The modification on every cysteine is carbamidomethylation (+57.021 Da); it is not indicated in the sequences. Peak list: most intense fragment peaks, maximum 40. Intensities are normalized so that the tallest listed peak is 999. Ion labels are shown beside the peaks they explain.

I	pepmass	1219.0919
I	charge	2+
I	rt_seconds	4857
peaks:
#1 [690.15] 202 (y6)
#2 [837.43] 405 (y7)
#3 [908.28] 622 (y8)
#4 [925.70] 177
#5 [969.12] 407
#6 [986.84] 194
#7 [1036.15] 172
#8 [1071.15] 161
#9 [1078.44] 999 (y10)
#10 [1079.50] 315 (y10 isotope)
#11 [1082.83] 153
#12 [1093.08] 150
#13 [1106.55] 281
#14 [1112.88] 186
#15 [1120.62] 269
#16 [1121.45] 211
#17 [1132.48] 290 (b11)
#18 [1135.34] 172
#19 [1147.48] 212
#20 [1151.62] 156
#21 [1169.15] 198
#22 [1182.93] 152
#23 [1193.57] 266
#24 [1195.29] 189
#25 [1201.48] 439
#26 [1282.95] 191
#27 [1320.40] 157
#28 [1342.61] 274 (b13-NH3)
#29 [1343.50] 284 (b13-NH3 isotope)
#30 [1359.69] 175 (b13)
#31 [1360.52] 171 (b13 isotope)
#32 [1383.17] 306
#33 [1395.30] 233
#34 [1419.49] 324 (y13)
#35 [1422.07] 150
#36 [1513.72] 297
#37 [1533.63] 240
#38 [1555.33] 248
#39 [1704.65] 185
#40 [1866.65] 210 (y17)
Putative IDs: {"SVGNNVYGNINNIGIAFGNTNER": 0.90}
Error: -3.7 ppm
Share of listed intensity explained: 41%
Bonds covered: 7 of 22
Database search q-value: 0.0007
Order not fixed by the main ion series: S1-V6, Y7-I10, N12-I13, G14-I15, G18-R23

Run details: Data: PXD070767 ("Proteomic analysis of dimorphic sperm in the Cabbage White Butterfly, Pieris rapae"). The sample is from Pieris rapae rapae. The study characterizes the sperm proteome of the Cabbage White butterfly, comparing fertilizing eupyrene sperm with anucleate apyrene sperm. Sperm morphs were separated by panning from wild-caught adult males, pooled three males per biological replicate (six per morph), and analyzed label-free with technical replicates. Sample details: health: wild-caught adult male. Proteins were cut into peptides with trypsin. Spectra from Orbitrap Fusion Lumos, fragmentation method CID. Fragment m/z values are accurate only to about 0.5.